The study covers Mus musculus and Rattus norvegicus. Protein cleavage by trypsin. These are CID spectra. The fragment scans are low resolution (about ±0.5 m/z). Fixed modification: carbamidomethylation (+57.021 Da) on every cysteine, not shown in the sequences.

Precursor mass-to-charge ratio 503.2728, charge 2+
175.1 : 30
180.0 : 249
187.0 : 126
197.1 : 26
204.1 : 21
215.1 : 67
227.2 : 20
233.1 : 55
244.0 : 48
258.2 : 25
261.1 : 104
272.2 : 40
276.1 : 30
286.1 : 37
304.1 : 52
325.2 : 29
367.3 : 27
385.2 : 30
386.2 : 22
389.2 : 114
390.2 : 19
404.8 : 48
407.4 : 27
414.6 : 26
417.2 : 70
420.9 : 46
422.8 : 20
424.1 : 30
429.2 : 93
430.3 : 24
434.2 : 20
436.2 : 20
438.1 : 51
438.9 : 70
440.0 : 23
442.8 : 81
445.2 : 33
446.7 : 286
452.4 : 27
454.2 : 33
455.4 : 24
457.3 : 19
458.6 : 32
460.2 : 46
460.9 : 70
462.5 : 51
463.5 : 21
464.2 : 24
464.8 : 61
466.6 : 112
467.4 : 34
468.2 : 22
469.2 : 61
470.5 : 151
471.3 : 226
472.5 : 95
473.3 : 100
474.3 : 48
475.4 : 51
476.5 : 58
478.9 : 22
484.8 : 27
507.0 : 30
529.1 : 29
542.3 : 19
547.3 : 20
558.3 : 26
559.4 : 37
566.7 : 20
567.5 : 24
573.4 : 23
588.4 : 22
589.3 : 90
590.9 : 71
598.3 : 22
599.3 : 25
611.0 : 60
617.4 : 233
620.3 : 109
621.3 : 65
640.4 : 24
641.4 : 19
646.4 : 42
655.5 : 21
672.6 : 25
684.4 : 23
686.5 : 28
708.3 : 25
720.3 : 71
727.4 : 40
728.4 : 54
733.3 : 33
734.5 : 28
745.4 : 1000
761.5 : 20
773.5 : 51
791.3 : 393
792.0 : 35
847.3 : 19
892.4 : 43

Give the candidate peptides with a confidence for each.
1. IM[+15.9949]QLSLER - 0.98

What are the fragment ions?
{"175.1": "y1", "304.1": "y2", "417.2": "y3", "617.4": "y5", "745.4": "y6", "892.4": "y7", "446.7": "y7 2+", "261.1": "b2", "389.2": "b3", "589.3": "b5", "286.1": "y2-H2O", "599.3": "y5-H2O", "684.4": "b6-H2O", "233.1": "a2", "390.2": "b3 13C"}

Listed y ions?
y1, y2, y3, y5, y6 and y7.

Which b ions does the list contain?
b2, b3 and b5.